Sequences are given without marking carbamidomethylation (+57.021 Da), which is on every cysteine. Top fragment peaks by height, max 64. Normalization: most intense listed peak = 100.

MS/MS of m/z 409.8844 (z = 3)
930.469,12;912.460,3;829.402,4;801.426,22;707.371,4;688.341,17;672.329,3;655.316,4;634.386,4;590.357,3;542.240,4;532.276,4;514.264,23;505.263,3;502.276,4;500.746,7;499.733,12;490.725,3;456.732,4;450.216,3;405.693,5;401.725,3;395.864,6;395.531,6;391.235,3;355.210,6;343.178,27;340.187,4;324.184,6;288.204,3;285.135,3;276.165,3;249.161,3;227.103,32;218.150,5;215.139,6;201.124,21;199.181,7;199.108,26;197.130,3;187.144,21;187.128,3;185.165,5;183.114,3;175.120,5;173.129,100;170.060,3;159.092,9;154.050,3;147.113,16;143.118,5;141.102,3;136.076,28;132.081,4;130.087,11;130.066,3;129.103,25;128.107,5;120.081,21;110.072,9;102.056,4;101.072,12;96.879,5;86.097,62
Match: TVPELGEFHAK - 99%
Calculated monoisotopic mass: 1226.6295 Da; Bond coverage: 8 of 10; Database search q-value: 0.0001; From protein: Trehalose-phosphatase (TPS2, P31688); Residues: 698-708; Residues the ladder does not order: T1-V2, G6-E7
Fragment ions:
173.129	a2
86.097	L/I immonium
227.103	int PE
343.178	y9(3+)
199.108	int PE-CO
129.103	y1-H2O
514.264	y9(2+)
801.426	y7
120.081	F immonium
201.124	b2
688.341	y6
147.113	y1
930.469	y8
130.087	y1-NH3
110.072	H immonium
355.210	y3
218.150	y2
340.187	int PEL
456.732	y8-H2O(2+)
502.276	y4
102.056	E immonium
183.114	b2-H2O
912.460	y8-H2O
197.130	int VP
285.135	int FH
505.263	y9-H2O(2+)

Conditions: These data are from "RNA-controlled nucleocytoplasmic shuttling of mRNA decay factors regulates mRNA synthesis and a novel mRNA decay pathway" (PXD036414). organism=Saccharomyces cerevisiae. Sample details: treatment: anti-FLAG pull-down (bait Xrn1-FLAG); extract: SDS-PAGE in-gel tryptic digest. The digesting enzyme was trypsin. Fragment spectra were generated by HCD and measured on Q Exactive.